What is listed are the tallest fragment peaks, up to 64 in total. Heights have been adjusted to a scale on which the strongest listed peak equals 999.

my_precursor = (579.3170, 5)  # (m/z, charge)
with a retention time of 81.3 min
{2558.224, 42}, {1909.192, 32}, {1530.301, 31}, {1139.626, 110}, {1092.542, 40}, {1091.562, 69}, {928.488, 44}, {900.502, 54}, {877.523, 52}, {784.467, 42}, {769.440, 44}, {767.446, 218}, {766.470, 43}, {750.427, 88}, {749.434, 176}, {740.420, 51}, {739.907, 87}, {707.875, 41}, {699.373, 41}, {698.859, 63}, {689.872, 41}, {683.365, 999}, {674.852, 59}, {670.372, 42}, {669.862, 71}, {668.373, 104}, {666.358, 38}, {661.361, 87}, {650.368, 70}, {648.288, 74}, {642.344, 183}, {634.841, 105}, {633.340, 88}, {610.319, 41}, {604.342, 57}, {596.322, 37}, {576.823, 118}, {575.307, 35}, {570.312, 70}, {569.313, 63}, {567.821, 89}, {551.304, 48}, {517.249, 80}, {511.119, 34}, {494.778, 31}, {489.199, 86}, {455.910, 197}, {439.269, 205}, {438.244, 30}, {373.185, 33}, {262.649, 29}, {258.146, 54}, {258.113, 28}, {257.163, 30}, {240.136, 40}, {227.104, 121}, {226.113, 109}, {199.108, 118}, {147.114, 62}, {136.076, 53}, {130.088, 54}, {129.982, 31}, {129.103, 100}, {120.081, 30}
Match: ESRPVVVKEQMMLPEFDLRGIYQK
Confidence: probable
Modified residues: none
Explained intensity: 75%
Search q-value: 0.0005
Stretches of unproven order: E1-R3, P4-V5, K8-Q10, F16-D17, L18-Q23
Assignments:
- imm F, 120.081
- y1-H2O+, 129.103
- y1-NH3+, 130.088
- imm Y, 136.076
- y1+, 147.114
- PE-CO internal, 199.108
- PE internal, 227.104
- y2-H2O+, 257.163
- y2-NH3+, 258.146
- b3+, 373.185
- y7++, 439.269
- y11+++, 455.910
- PEFD internal, 489.199
- KEQM internal, 517.249
- b5-H2O+, 551.304
- b10-H2O++, 567.821
- b5+, 569.313
- y9++, 570.312
- b10++, 576.823
- b11-H2O++, 633.340
- y10++, 634.841
- b11++, 642.344
- b6-H2O+, 650.368
- b6+, 668.373
- y11-NH3++, 674.852
- y11++, 683.365
- b12-H2O++, 698.859
- b12++, 707.875
- y12++, 739.907
- b7-H2O+, 749.434
- b7-NH3+, 750.427
- b7+, 767.446
- y7+, 877.523
- y9+, 1139.626

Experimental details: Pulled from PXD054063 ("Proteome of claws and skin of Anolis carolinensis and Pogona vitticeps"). Organisms in this study: Anolis carolinensis and Pogona vitticeps. The sample: material: back skin. The protein sample was treated with trypsin for digestion. Measured on Orbitrap Exploris 480 (HCD).